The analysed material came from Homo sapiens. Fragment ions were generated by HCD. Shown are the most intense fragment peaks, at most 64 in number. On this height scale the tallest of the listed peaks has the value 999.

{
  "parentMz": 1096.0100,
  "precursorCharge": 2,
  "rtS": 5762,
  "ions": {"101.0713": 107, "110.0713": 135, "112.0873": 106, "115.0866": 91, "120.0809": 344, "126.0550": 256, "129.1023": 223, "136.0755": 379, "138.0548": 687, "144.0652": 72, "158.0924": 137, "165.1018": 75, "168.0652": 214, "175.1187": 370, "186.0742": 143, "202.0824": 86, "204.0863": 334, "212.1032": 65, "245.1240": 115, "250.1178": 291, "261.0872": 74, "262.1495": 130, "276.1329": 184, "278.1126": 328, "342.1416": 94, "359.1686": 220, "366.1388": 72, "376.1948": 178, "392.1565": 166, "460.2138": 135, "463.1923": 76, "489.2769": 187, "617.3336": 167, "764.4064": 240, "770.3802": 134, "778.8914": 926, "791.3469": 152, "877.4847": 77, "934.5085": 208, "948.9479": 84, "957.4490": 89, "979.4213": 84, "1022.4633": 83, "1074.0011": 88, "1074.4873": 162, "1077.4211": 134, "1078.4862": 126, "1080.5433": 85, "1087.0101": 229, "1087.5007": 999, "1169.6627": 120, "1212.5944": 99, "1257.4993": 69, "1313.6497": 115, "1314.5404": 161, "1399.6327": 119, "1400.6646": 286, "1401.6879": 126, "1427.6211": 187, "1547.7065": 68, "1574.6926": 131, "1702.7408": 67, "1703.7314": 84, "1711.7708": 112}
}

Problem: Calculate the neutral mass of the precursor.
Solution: It comes to 2190.005 Da, via (m/z − 1.00728) × 2.

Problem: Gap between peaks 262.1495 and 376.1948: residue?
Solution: The gap comes to 114.0453. The residue that fits is asparagine (N), residue mass 114.0429.

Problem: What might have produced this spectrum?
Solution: NYNAGDRSTDYGIFQINSR, almost certain

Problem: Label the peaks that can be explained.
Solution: 101.07 immonium Q; 112.09 immonium R-17; 120.08 immonium F; 136.08 immonium Y; 158.09 y1-17; 175.12 y1; 202.08 internal NS; 245.12 y2-17; 250.12 a2; 261.09 b2-17; 262.15 y2; 276.13 internal FQ; 278.11 b2; 359.17 y3-17; 376.19 y3; 392.16 b3; 460.21 internal DRST; 463.19 b4; 489.28 y4; 617.33 y5; 764.41 y6; 770.38 y13-17^2+; 778.89 y13^2+; 791.35 b7; 877.48 y7; 934.51 y8; 948.95 y17-17^2+; 957.45 y17^2+; 979.42 b9; 1077.42 b10-17; 1080.54 y9-17; 1087.01 prec-18^2+; 1087.50 prec-17^2+; 1212.59 y10; 1257.50 b11; 1313.65 y11; 1314.54 b12; 1400.66 y12; 1427.62 b13; 1574.69 b14; 1702.74 b15; 1703.73 b15 iso1; 1711.77 y15-17

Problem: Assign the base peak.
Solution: You are looking at prec-17^2+ at m/z 1087.5007, which corresponds to the whole peptide after loss of ammonia.